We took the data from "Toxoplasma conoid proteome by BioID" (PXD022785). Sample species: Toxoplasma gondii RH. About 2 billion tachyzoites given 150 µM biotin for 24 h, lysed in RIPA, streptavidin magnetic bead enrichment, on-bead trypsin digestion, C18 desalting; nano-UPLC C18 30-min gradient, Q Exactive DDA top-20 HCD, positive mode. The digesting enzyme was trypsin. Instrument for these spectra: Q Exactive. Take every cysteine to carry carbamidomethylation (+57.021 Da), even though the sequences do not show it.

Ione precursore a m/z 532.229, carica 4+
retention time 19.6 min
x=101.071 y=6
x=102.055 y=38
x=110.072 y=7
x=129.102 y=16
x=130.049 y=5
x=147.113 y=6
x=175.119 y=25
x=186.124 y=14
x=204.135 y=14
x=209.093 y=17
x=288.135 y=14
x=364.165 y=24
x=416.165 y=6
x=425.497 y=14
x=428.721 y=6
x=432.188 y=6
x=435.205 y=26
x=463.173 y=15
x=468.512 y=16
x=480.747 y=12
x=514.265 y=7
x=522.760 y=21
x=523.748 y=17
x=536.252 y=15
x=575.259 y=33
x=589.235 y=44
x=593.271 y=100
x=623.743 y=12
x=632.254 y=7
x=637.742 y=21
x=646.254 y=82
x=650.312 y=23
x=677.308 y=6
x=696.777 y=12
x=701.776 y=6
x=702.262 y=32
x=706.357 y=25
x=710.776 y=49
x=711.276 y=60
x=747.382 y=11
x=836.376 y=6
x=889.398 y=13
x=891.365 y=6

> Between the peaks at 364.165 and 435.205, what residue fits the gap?
A difference of 71.040 is observed; it matches alanine (A), residue mass 71.037.

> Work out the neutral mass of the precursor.
The neutral mass is 2124.887 Da, from (m/z − 1.00728) × 4.

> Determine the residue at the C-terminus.
Lysine, written K.

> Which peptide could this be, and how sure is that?
CGVHHYHGDNNELGTACGK (high)

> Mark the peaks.
593.271,y6
646.254,b11++
711.276,b12++ 13C
710.776,b12++
589.235,b10++
102.055,imm(E)
575.259,y6-H2O
702.262,b12-NH3++
435.205,y4
706.357,y7
364.165,y3
637.742,b11-NH3++
129.102,y1-H2O
536.252,y5
204.135,y2
186.124,y2-H2O
288.135,y6-H2O++
110.072,imm(H)
701.776,b12-H2O++
147.113,y1
891.365,b7

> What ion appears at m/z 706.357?
The identity of the m/z 706.357 peak is y7: the last 7 residues (LGTACGK), charge 1+.

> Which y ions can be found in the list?
y1, y2, y3, y4, y5, y6 and y7.